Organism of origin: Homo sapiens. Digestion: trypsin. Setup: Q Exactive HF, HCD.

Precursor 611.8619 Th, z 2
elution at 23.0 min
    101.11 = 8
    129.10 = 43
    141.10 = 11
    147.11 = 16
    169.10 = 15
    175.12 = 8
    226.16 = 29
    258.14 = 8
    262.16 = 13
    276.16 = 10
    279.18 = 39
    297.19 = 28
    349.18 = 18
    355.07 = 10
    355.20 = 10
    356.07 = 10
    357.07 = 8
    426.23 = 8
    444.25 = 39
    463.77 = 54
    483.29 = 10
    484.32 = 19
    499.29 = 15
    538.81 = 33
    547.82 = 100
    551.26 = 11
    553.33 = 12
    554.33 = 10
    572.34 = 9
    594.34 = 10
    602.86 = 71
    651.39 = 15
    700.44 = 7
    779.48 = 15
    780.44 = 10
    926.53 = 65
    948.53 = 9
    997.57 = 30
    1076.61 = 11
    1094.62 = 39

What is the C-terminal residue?
The residue is lysine (K).

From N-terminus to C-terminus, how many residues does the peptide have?
A total of 11 residues.

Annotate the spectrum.
147.11 → y1
276.16 → y2
444.25 → y4
572.34 → y5
700.44 → y6
926.53 → y8
463.77 → y8^2
997.57 → y9
499.29 → y9^2
1094.62 → y10
547.82 → y10^2
226.16 → b2
297.19 → b3
651.39 → b6
779.48 → b7
1076.61 → b10
538.81 → b10^2
129.10 → y1-H2O
258.14 → y2-H2O
426.23 → y4-H2O
554.33 → y5-H2O
279.18 → b3-H2O
101.11 → a1
602.86 → p-H2O^2
141.10 → int(PA-CO)
169.10 → int(PA)
355.20 → int(PEK)
483.29 → int(PEKK)

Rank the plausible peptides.
KPAPEKKPAEK
Assignment confidence: high, 99%
Could also be: none in contention